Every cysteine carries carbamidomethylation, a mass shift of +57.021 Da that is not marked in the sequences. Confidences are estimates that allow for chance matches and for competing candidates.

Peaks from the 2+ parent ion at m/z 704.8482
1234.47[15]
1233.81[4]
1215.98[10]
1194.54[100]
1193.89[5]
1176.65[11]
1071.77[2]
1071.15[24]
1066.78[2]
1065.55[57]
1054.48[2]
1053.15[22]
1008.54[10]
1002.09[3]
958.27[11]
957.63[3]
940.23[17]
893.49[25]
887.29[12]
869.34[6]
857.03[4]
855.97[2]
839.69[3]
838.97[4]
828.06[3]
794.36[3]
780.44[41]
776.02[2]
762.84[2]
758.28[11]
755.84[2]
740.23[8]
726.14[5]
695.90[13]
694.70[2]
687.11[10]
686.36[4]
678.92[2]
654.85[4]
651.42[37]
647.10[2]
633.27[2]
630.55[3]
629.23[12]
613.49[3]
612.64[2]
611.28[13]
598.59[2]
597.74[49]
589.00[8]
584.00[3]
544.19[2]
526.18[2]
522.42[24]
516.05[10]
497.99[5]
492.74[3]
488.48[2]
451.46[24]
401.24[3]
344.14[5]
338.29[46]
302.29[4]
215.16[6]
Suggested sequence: TIEGDLEEALYR (very high)
PTMs: none
Monoisotopic mass: 1407.6882 Da
Precursor error: -4.5 ppm
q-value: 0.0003
Protein: Os02g0668400 protein (Os02g0668400, Q6ET86)
Observed mass: 1407.682 Da
Annotated peaks: y2 338.29, y3 451.46, y4 522.42, y5 651.42, y6 780.44, y7 893.49, y8 1008.54, y9 1065.55, y10 1194.54, y10 2+ 597.74, b2 215.16, b3 344.14, b4 401.24, b5 516.05, b6 629.23, b7 758.28, b8 887.29, b9 958.27, b11 1234.47, y5-H2O 633.27, y10-H2O 1176.65, b6-H2O 611.28, b7-H2O 740.23, b8-H2O 869.34, b9-H2O 940.23, precursor-H2O 2+ 695.90

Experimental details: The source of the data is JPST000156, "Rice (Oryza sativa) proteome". The sample originates from Oryza sativa. Recorded for this sample: material: undifferentiated cultured cells; extract: tryptic digest; fraction: IEF fraction 1. Proteins were subjected to digestion with trypsin. The instrument was LTQ Orbitrap. Fragment m/z values are accurate only to about 0.5.